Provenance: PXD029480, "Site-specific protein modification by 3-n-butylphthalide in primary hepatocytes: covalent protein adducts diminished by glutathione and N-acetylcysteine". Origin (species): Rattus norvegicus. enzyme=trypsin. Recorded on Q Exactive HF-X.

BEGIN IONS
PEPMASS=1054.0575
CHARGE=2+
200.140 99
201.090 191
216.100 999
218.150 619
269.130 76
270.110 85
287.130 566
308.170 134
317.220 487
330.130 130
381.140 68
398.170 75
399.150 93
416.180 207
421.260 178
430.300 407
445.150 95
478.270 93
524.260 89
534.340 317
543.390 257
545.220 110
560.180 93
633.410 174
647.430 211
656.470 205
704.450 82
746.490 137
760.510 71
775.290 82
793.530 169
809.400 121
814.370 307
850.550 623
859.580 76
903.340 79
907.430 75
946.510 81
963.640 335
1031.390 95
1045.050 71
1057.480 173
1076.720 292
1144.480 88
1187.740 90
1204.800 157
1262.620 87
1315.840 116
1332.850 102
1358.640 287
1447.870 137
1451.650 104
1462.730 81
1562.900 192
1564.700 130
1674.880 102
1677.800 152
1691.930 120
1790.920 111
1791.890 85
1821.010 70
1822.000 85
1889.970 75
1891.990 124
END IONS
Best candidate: SQAEEDDQQLLGHLLLVAK
Estimated confidence: 99%
PTMs: none; Formula: C91H151N25O32; Precursor error: +2.3 ppm; Backbone bonds with an ion: 16 of 18; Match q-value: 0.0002; Protein's organism: Rattus norvegicus; Measured neutral mass: 2106.100 Da; Specificity: one end was not made by the enzyme
Annotation:
y2-H2O	200.140
int(AE)	201.090
b2	216.100
y2	218.150
b3-NH3	270.110
b3	287.130
y3	317.220
int(AEE)	330.130
b4-H2O	398.170
b4-NH3	399.150
b4	416.180
int(LLGH)	421.260
y4	430.300
y5	543.390
b5	545.220
y6	656.470
y7	793.530
y8	850.550
b8	903.340
y17++	946.510
y9	963.640
b9	1031.390
precursor-H2O++	1045.050
y10	1076.720
b10	1144.480
y11-NH3	1187.740
y11	1204.800
y12	1332.850
y13	1447.870
b13	1451.650
y14	1562.900
b14	1564.700
y15-NH3	1674.880
b15	1677.800
y15	1691.930
b16	1790.920
y16	1821.010
y16 isotope	1822.000
b17	1889.970
y17	1891.990